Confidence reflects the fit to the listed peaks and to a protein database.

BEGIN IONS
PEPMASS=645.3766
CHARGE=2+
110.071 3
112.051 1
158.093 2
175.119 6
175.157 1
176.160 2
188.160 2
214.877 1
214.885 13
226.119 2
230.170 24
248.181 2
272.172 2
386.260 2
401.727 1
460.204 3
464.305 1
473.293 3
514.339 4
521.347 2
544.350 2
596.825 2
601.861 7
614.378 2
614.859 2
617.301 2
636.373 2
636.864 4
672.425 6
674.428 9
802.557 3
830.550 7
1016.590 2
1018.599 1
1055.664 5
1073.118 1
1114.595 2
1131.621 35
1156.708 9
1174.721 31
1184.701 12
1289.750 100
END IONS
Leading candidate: DK[+229.1629]K[+229.1629]PQES [98%]
PTMs: a TMT 6/10/11-plex tag on K2 and a TMT 6/10/11-plex tag on K3
Chemical formula: C50[13C]8H98N12[15N]2O18
Calculated mass: 1288.7393 Da
Error: -0.5 ppm
Intensity explained: 63%
Backbone bonds with an ion: 6 of 6
Protein: Band 4.1-like protein 1 (EPB41L1, Q9H4G0)
Residues: 875-881
Observed mass: 1288.739 Da
Annotation: 230.17 -> tag ion; 460.20 -> y4; 464.31 -> b4 2+; 473.29 -> b2; 636.37 -> precursor-H2O 2+; 636.86 -> precursor-NH3 2+; 802.56 -> a3; 830.55 -> b3; 1055.66 -> b5; 1156.71 -> y6-H2O; 1174.72 -> y6; 1184.70 -> b6; 1289.75 -> precursor

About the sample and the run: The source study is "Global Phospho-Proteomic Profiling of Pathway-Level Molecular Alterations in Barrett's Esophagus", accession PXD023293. Organism: Homo sapiens. Experimental condition: material: esophageal biopsy; multiplexed: Barrett's esophagus, paired adjacent normal and non-Barrett's control biopsies. The sample was digested using trypsin. Recorded on Q Exactive HF-X. Note that fragments of known charge are reported as if singly charged.